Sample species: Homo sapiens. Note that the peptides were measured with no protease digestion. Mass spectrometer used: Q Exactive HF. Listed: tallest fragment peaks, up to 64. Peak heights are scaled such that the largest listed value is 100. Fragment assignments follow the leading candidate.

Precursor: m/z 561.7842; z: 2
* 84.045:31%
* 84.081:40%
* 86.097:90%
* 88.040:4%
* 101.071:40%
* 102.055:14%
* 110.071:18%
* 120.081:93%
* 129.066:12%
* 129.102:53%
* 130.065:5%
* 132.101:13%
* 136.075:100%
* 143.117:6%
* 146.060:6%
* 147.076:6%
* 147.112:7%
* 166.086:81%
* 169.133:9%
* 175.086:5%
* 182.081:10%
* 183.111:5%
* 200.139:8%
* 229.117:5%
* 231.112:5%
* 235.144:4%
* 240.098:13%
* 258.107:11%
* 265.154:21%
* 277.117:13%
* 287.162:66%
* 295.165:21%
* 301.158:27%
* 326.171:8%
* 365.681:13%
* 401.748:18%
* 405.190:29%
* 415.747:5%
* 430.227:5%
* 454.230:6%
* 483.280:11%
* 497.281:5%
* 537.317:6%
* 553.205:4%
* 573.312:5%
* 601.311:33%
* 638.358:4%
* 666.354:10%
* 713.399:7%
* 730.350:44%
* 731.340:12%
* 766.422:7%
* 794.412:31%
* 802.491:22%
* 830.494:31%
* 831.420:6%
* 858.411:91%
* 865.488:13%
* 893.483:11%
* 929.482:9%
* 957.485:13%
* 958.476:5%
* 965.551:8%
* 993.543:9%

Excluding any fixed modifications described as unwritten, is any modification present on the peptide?
Yes, the peptide is modified: oxidation on M3.

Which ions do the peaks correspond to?
166.086 -> y1 | 265.154 -> y2 | 405.190 -> b3 | 601.311 -> b5 | 301.158 -> b5^2 | 730.350 -> b6 | 365.681 -> b6^2 | 858.411 -> b7 | 957.485 -> b8 | 537.317 -> b5-CH4SO | 666.354 -> b6-CH4SO | 794.412 -> b7-CH4SO | 893.483 -> b8-CH4SO | 573.312 -> a5 | 929.482 -> a8 | 326.171 -> internal PVE | 454.230 -> internal PVEQ | 84.045 -> immonium E-H2O | 101.071 -> immonium Q | 102.055 -> immonium E | 120.081 -> immonium F | 958.476 -> b8 isotope

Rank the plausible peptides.
1) RTM(ox)PVEQVF | near certain